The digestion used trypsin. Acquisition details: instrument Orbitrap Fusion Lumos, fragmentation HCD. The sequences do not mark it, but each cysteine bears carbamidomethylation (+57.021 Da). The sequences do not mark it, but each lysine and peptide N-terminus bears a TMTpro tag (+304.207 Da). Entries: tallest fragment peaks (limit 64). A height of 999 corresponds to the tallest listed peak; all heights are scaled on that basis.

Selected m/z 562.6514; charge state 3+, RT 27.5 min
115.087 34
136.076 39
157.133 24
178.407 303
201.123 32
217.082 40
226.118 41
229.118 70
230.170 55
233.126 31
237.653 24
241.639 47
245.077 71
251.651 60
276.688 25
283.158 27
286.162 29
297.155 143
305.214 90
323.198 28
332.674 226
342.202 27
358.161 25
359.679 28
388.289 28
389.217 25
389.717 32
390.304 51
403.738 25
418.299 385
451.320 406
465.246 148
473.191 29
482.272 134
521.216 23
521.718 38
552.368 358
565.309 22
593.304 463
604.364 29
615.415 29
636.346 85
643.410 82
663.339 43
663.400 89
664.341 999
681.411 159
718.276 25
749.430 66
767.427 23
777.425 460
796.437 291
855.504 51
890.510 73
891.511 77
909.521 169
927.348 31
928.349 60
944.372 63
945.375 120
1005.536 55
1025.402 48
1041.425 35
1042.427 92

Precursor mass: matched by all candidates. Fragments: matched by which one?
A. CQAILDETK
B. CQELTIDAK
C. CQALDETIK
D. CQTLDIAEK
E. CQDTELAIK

CQAILDETK, listed as A. Looking at matched b and y ions, we get 12 for A, 3 for B, 6 for C, 3 for D and 3 for E.

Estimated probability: 0.99
Ion assignments: 451.32 = y1; 552.37 = y2; 276.69 = y2²⁺; 681.41 = y3; 796.44 = y4; 909.52 = y5; 465.25 = b1; 593.30 = b2; 664.34 = b3; 777.43 = b4; 890.51 = b5; 1005.54 = b6; 663.40 = y3-H2O; 389.72 = y4-H2O²⁺; 891.51 = y5-H2O; 565.31 = a2; 636.35 = a3; 749.43 = a4; 201.12 = internal LD-CO; 217.08 = internal DE-CO; 229.12 = internal LD; 245.08 = internal DE; 342.20 = internal ILD; 358.16 = internal LDE; 305.21 = intact tag